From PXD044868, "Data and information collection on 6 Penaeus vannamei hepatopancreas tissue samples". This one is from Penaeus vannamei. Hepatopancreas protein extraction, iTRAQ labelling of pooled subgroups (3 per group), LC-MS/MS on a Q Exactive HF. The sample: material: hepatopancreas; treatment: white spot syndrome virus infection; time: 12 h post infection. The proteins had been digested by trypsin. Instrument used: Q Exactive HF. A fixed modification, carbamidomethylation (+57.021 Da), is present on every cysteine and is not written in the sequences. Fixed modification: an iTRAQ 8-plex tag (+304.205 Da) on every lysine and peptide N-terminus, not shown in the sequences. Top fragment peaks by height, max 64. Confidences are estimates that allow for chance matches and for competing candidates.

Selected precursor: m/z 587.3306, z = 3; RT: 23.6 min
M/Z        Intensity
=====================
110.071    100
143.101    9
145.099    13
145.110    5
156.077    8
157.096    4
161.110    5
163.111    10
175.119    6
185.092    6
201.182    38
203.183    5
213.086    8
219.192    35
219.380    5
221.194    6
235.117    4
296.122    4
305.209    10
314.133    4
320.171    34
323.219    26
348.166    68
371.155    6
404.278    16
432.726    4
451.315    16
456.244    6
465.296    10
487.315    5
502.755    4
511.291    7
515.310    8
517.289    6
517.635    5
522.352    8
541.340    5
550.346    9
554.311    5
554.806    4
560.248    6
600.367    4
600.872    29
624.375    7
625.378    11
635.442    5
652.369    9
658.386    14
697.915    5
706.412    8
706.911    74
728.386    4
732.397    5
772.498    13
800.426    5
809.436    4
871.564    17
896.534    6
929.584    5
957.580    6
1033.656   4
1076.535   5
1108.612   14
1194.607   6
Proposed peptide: Q[Ammonia-loss]VHPDTGISSK
Reliability: 30%
Ion assignments: 110.071 H immonium | 296.122 int PDT-H2O | 305.209 whole tag | 314.133 int PDT | 371.155 int PDTG | 432.726 b5++ | 451.315 y1 | 487.315 a2 | 502.755 b7-H2O++ | 515.310 b2 | 554.806 y8++ | 624.375 a3 | 625.378 y3 | 652.369 b3 | 732.397 b4-NH3 | 896.534 y6 | 1108.612 y8